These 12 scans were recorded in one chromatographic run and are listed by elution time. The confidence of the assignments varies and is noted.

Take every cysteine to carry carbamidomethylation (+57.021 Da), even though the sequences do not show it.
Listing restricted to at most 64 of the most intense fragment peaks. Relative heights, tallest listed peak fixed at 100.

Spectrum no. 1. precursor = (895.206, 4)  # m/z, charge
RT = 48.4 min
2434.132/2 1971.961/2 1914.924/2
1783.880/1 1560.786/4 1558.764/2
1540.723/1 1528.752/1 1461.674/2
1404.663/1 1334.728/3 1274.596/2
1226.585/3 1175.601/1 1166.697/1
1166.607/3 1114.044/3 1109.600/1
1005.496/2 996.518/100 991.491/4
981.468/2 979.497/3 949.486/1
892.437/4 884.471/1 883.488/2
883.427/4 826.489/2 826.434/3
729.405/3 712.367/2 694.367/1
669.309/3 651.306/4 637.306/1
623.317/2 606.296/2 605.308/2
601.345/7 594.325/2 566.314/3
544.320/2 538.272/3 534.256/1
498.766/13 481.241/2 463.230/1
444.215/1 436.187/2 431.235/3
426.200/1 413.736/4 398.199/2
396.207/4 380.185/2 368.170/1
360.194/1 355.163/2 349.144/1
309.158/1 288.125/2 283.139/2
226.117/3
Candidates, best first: unassigned

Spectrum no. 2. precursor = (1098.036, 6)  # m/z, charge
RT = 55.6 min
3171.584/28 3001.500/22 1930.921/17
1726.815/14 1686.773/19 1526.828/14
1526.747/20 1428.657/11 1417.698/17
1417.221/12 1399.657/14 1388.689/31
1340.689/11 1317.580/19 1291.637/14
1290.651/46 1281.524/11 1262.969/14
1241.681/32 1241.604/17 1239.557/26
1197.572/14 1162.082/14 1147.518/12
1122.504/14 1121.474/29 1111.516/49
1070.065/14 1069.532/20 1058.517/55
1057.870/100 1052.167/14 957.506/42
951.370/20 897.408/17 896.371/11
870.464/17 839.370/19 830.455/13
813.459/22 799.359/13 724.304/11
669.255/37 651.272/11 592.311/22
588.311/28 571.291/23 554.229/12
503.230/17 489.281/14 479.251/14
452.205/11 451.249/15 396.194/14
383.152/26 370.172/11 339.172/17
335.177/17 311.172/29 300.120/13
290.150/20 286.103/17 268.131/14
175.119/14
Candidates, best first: unknown

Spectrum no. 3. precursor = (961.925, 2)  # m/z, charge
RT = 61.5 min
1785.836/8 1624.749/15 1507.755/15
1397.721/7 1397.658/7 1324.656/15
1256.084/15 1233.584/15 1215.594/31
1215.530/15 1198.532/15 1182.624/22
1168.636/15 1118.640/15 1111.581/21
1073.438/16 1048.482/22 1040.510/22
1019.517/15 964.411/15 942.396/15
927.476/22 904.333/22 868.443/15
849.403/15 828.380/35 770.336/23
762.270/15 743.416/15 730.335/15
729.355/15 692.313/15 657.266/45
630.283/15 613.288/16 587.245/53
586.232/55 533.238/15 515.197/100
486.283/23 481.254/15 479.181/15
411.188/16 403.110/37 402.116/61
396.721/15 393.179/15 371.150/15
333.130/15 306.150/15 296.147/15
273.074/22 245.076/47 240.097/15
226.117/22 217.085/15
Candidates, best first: no confident match

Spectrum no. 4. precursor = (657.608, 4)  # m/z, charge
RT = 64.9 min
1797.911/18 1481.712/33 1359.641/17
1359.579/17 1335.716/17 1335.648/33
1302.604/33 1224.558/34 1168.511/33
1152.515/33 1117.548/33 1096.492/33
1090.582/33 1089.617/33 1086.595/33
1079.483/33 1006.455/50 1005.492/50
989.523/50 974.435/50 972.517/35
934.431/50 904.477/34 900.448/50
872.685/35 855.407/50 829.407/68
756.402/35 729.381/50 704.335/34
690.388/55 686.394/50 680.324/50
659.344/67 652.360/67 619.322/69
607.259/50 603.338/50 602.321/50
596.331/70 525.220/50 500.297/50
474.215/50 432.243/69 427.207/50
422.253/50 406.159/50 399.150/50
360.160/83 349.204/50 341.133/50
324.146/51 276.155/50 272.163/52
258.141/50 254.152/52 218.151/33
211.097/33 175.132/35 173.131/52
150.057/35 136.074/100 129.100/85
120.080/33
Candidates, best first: unassigned

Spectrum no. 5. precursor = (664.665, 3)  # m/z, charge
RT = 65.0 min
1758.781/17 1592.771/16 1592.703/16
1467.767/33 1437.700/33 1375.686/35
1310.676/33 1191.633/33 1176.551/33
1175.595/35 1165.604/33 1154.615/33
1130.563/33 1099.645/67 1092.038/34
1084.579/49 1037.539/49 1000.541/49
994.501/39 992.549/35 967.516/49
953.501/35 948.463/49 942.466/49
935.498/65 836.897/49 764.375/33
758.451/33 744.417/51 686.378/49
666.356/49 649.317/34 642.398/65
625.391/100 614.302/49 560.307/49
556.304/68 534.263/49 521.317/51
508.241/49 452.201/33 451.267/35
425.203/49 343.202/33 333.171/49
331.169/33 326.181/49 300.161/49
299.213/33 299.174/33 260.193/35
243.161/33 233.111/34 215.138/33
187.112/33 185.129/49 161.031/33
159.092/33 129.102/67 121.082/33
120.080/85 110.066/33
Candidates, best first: unknown

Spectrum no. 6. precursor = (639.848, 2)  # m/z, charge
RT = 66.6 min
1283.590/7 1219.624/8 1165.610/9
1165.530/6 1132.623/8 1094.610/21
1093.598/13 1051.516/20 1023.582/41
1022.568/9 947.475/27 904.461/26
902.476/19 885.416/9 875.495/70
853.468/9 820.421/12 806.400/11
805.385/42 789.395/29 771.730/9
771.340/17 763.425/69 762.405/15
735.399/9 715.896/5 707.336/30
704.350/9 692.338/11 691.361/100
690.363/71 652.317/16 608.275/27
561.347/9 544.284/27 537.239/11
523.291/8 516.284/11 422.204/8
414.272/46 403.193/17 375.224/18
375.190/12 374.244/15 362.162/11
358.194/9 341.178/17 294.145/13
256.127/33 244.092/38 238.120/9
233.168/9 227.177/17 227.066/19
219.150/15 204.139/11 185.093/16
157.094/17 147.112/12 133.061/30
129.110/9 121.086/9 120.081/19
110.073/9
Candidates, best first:
- SPAFLSNFPLGK with an M+1 precursor [strong, 90%]
Peaks accounted for: {"imm(F)": 120.081, "y1": 147.112, "b2": 185.093, "b3-H2O": 238.120, "b3": 256.127, "b4": 403.193, "y4": 414.272, "b5": 516.284, "y5": 561.347, "y7": 762.405, "y8": 875.495, "y9": 1022.568, "y10": 1093.598, "y10 iso1": 1094.610}

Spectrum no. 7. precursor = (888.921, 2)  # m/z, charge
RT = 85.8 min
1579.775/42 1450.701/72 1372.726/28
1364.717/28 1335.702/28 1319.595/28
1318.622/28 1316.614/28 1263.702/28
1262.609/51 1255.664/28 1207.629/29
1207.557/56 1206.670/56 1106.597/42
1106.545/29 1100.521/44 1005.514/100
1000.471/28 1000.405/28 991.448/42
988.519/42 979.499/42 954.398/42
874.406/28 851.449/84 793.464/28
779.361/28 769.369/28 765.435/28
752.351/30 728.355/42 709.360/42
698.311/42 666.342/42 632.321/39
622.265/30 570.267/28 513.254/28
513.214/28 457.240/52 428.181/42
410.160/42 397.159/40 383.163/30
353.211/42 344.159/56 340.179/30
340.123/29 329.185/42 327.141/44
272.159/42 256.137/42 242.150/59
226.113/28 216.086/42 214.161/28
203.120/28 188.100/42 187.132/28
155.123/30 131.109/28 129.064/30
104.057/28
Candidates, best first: not identified

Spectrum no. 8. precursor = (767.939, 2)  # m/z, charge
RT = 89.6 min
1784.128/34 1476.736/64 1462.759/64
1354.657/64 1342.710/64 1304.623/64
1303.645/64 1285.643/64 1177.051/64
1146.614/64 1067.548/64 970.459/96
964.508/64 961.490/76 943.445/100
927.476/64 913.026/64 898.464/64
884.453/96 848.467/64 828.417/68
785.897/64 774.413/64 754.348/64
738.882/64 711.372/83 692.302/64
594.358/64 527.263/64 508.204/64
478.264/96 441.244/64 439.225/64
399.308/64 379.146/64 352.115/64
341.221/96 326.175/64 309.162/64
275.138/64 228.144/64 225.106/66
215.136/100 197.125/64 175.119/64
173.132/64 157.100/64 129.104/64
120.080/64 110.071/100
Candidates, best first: no reliable match

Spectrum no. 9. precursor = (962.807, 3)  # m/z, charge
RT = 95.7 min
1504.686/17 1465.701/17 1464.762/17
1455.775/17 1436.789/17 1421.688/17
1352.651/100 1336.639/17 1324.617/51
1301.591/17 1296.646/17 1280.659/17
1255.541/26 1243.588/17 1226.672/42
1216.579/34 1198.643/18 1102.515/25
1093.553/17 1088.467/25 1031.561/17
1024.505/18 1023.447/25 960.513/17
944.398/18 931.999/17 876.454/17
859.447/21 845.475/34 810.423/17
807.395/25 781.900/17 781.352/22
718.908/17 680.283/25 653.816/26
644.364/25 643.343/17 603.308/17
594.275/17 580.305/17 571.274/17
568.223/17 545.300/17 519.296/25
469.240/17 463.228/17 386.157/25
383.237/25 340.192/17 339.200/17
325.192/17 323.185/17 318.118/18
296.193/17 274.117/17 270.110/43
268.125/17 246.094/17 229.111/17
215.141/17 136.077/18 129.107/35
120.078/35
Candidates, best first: no reliable match

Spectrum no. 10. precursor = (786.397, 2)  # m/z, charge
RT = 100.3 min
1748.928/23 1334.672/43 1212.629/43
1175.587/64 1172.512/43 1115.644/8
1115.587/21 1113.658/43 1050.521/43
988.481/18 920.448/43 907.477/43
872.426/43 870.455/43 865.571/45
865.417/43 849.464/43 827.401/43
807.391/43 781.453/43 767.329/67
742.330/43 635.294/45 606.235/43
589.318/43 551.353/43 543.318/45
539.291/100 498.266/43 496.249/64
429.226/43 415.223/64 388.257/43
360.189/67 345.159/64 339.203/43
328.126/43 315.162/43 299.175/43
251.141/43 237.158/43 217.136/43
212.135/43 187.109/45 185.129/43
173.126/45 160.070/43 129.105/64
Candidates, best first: unassigned

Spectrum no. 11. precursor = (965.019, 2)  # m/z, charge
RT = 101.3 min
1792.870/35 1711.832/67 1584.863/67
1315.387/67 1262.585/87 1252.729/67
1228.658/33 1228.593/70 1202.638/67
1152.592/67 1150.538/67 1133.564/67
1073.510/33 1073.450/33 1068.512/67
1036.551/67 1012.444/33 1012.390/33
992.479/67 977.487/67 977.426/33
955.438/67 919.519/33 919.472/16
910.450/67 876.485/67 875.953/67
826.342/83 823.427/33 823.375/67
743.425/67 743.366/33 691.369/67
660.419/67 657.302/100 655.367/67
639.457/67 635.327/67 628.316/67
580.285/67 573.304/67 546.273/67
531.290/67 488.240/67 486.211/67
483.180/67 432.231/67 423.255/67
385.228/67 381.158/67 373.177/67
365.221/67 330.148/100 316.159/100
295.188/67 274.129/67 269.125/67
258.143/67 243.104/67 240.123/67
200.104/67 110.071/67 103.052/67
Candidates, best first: no confident match

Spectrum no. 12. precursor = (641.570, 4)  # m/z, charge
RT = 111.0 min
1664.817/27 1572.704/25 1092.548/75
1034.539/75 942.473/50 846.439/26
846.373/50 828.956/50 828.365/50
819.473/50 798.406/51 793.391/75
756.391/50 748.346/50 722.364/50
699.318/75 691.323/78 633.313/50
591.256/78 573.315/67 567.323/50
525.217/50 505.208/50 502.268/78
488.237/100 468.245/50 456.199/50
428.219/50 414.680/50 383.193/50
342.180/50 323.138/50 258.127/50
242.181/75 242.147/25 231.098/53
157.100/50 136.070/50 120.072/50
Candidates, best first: unknown

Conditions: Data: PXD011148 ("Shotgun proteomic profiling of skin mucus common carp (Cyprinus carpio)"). The biological material was derived from Cyprinus carpio. The study examines how common carp skin mucus proteins change after exposure to the ciliate parasite Ichthyophthirius multifiliis. Fish were exposed by cohabitation with naturally infected gourami, and their skin mucus was sampled at 1 and 9 days post-exposure, alongside non-exposed controls (3 fish per group). Mucus solubilized in urea/thiourea/CHAPS lysis buffer, sonicated; 1D SDS-PAGE, silver staining, in-gel trypsin digestion; nano-LC on a 25 cm PepMap C18 column, TripleTOF 5600+ with IDA library runs and SWATH quantification. Experimental condition: material: skin mucus; treatment: non-exposed control; group: non-exposed control. The protein sample was treated with trypsin for digestion. MS used: TripleTOF 5600.